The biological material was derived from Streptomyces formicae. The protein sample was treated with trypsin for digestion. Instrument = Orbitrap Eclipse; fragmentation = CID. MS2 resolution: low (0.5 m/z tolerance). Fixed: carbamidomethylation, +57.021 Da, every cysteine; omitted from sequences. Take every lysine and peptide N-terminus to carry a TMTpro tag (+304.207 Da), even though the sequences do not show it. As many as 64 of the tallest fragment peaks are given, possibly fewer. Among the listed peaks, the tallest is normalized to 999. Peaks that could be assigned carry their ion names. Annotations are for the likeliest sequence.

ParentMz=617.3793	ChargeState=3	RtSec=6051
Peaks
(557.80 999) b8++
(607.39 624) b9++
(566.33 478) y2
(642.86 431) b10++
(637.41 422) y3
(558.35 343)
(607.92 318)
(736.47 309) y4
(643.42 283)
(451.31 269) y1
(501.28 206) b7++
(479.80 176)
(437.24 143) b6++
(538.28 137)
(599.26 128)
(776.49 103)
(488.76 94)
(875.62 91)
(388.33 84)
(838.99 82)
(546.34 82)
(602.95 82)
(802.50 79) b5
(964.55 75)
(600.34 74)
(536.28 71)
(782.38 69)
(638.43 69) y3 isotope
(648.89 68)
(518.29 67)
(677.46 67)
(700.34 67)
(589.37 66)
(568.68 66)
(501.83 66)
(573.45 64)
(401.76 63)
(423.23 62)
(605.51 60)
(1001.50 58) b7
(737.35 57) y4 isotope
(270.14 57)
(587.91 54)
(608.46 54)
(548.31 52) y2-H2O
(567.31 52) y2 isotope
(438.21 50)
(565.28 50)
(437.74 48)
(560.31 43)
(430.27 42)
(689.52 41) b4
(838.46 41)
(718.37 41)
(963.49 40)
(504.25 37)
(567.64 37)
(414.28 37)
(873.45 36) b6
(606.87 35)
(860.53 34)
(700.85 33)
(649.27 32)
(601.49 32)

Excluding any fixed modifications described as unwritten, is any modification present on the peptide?
No, nothing to report.

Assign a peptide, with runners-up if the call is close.
LDGVIAQIVADK
Chance of being right: 99%